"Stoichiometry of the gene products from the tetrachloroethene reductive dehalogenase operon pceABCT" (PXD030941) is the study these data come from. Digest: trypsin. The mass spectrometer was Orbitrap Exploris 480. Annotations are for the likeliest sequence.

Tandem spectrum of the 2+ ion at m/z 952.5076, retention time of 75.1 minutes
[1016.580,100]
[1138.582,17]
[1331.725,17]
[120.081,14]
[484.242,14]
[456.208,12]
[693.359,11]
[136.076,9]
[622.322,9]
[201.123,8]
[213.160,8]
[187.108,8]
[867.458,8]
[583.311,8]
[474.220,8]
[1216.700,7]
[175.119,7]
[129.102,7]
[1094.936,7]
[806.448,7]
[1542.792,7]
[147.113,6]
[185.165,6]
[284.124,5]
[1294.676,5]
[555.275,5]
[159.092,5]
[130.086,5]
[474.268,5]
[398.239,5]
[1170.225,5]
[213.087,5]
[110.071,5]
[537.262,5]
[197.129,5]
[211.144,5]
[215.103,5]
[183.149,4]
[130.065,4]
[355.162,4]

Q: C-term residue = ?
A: That is lysine (K).

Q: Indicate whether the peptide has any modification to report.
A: None to report.

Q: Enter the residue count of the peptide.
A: Length: 19 residues.

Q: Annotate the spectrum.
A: 1016.580 is y10 | 1331.725 is y13 | 456.208 is b5-H2O | 693.359 is y7 | 622.322 is y6 | 201.123 is VT internal | 187.108 is a2 | 474.220 is b5 | 1216.700 is y12 | 129.102 is y1-H2O | 806.448 is y8 | 147.113 is y1 | 555.275 is b6-H2O | 130.086 is y1-NH3 | 211.144 is IP internal | 215.103 is b2 | 183.149 is IP-CO internal | 355.162 is b4-H2O

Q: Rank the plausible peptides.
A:
* DVTGTVDSIPLIAGSIMSK: high, 99%